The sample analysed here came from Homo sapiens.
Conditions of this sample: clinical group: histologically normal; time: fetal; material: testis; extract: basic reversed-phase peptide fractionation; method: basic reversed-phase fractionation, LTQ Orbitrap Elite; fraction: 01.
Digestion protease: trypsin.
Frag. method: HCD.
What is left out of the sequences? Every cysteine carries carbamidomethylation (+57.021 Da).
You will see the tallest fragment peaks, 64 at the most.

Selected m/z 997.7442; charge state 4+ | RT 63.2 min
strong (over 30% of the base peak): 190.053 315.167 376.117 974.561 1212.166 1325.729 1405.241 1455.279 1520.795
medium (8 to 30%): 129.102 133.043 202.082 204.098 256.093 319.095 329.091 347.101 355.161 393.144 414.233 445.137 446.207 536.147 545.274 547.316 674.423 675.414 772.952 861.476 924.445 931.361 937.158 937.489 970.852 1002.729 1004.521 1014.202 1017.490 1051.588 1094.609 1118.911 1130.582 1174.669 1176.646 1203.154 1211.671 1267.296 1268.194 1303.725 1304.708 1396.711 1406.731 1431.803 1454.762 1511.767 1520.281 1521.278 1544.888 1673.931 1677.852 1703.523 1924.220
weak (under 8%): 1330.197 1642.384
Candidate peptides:
* (ac)-M(ox)EGCVSNLMVCNLAYSGKLEELKESILADKSLATR (prob. 99%)
PTMs: acetylation on the N-terminus and oxidation on M1
Monoisotopic mass: 3986.9461 Da
Precursor mass error: +0.4 ppm
Matched intensity: 64%
Bond coverage: 19 of 34
Organism: Homo sapiens
Order taken from the database: V5-L8, C11-N12, A14-Y15, S16-E20, S25-I26, A28-D29, S31-R35
Assignments: y5 (547.32); y6 (675.41); y8 (861.48); y9 (974.56); y11 (1174.67); y12 (1303.73); y13 (1431.80); y14 (1544.89); y14²⁺ (772.95); y15 (1673.93); y20²⁺ (1094.61); y22²⁺ (1211.67); y23²⁺ (1268.19); y25²⁺ (1405.24); y25³⁺ (937.16); y26²⁺ (1454.76); y27²⁺ (1520.28); b1 (190.05); b2 (319.10); b3 (376.12); b4 (536.15); y22-NH3²⁺ (1203.15); y25-NH3²⁺ (1396.71); y27-NH3²⁺ (1511.77); b8-H2O (931.36); int. SN (202.08); int. SNL (315.17); int. EGC-H2O (329.09); int. EGC (347.10); int. VSNL (414.23); int. SNLM (446.21); immonium C(cam) (133.04); y25³⁺+i (937.49); y22²⁺+i (1212.17); y27²⁺+i (1520.80)